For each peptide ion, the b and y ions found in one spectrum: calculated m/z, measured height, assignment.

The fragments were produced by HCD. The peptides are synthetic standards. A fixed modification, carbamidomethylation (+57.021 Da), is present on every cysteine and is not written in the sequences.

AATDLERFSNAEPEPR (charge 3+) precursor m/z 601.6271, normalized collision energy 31
143.0815 20 b2
175.1190 5 y1
244.1292 5 b3
249.6372 18 y4++
272.1717 64 y2
359.1561 3 b4
401.2143 3 y3
472.2402 2 b5
498.2671 100 y4
553.2673 2 b10++
588.7858 2 b11++
601.7993 13 y10++
627.3097 11 y5
666.3206 25 y11++
698.3468 10 y6
722.8626 42 y12++
757.3839 3 b7
780.3761 42 y13++
812.3897 5 y7
830.8999 76 y14++
866.4185 10 y15++
899.4218 3 y8
904.4523 2 b8
991.4843 3 b9
1046.4901 3 y9
1105.5272 4 b10
1176.5643 3 b11
1305.6069 3 b12

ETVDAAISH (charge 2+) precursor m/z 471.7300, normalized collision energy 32
156.0768 62 y1
231.0975 14 b2
243.1088 100 y2
356.1928 23 y3
498.2671 31 y5
613.2940 59 y6
712.3624 19 y7
813.4101 4 y8

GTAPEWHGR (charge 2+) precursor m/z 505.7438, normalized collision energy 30
159.0764 6 b2
175.1190 3 y1
232.1404 8 y2
278.1429 2 y4++
342.6642 2 y5++
369.1993 12 y3
391.1906 100 y6++
426.7092 21 y7++
555.2786 27 y4
684.3212 17 y5
781.3740 65 y6
852.4111 9 y7

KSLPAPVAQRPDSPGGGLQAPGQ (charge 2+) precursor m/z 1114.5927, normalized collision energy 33
147.0764 12 y1
204.0979 16 y2
216.1343 4 b2
301.1506 100 y3
329.2183 15 b3
372.1878 26 y4
426.2711 2 b4
497.3082 11 b5
500.2463 2 y5
693.4294 3 b7
808.4312 4 b17++
864.9732 7 b18++
866.4423 2 y18++
881.4476 5 y10
892.5251 2 b9
929.0025 20 b19++
964.5211 29 b20++
968.4796 4 y11
1013.0474 1 b21++
1041.5582 2 b22++
1048.6262 6 b10
1050.5453 1 y22++
1180.5593 2 y13
1260.7059 18 b12
1336.6604 2 y14
1347.7379 3 b13
1535.7561 2 y16
1731.8773 1 y18

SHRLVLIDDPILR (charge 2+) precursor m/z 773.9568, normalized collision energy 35
175.1190 15 y1
225.0982 7 b2
288.2030 2 y2
381.1993 5 b3
494.2834 1 b4
498.3398 100 y4
525.2905 4 b9++
573.8170 4 b10++
593.3518 2 b5
613.3668 9 y5
661.9114 1 y11++
706.4359 3 b6
728.3937 1 y6
819.5200 2 b7
841.4778 2 y7
934.5469 15 b8
954.5618 3 y8
1049.5739 45 b9
1053.6302 3 y9
1166.7144 4 y10
1259.7107 1 b11
1372.7947 1 b12

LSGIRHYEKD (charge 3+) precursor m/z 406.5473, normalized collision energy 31
134.0448 2 y1
201.1234 6 b2
258.1448 3 b3
262.1397 30 y2
391.1823 5 y3
480.7485 3 y7++
509.2592 29 y8++
552.7753 100 y9++
554.2457 4 y4
691.3046 2 y5
847.4057 3 y6

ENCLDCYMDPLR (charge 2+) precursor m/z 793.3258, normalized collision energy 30
175.1190 12 y1
244.0928 11 b2
385.2558 100 y3
404.1234 21 b3
500.2827 28 y4
631.3232 27 y5
671.7831 9 y10++
794.3865 83 y6
954.4172 35 y7
1069.4441 78 y8
1182.5282 28 y9
1342.5588 13 y10

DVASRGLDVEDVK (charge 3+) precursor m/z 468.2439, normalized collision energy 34
147.1128 45 y1
215.1026 27 b2
246.1812 68 y2
361.2082 9 y3
490.2508 5 y4
529.2729 2 b5
559.2960 11 y10++
589.3192 9 y5
594.8146 100 y11++
699.3784 7 b7
704.3461 2 y6
814.4053 2 b8
1042.5164 7 b10

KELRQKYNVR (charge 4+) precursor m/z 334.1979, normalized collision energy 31
175.1190 83 y1
274.1874 74 y2
276.1505 3 y4++
328.1979 4 b5++
340.1979 5 y5++
359.5490 28 y8+++
387.2242 7 b9+++
388.2303 100 y3
402.5632 34 y9+++
482.2778 25 y7++
530.7985 4 b8++
538.8198 20 y8++
551.2936 61 y4
655.3886 31 b5

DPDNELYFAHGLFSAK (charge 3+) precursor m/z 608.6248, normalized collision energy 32
147.1128 48 y1
213.0870 72 b2
218.1499 26 y2
305.1819 28 y3
328.1139 39 b3
380.2110 76 y7++
415.7296 36 y8++
442.1569 18 b4
452.2504 29 y4
489.2638 66 y9++
565.3344 8 y5
570.7955 97 y10++
571.1995 23 b5
622.3559 100 y6
627.3375 58 y11++
684.2835 13 b6
691.8588 21 y12++
748.8802 30 y13++
759.4148 83 y7
806.3937 45 y14++
830.4519 69 y8
847.3469 11 b7
977.5203 70 y9
994.4153 5 b8
1065.4524 5 b9
1140.5836 53 y10
1253.6677 11 y11

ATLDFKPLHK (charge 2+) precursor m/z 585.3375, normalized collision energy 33
147.1128 24 y1
173.0921 42 b2
284.1717 33 y2
286.1761 1 b3
385.2396 12 y6++
397.2558 5 y3
401.2031 18 b4
442.7531 14 y7++
494.3085 100 y4
499.2951 29 y8++
512.2847 2 b9++
548.2715 5 b5
549.8190 17 y9++
622.4035 22 y5
676.3665 3 b6
769.4719 43 y6
773.4192 4 b7
884.4988 67 y7
886.5033 8 b8
997.5829 37 y8
1023.5622 11 b9
1098.6306 3 y9

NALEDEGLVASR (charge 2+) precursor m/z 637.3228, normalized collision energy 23
175.1190 5 y1
186.0873 82 b2
262.1510 18 y2
299.1714 100 b3
333.1881 47 y3
428.2140 25 b4
432.2565 33 y4
488.2407 2 y9++
543.2409 8 b5
544.7828 35 y10++
580.3013 6 y11++
602.3621 38 y6
672.2835 5 b6
729.3050 2 b7
731.4046 19 y7
842.3890 5 b8
846.4316 56 y8
941.4575 4 b9
975.4742 88 y9
1012.4946 1 b10
1088.5582 43 y10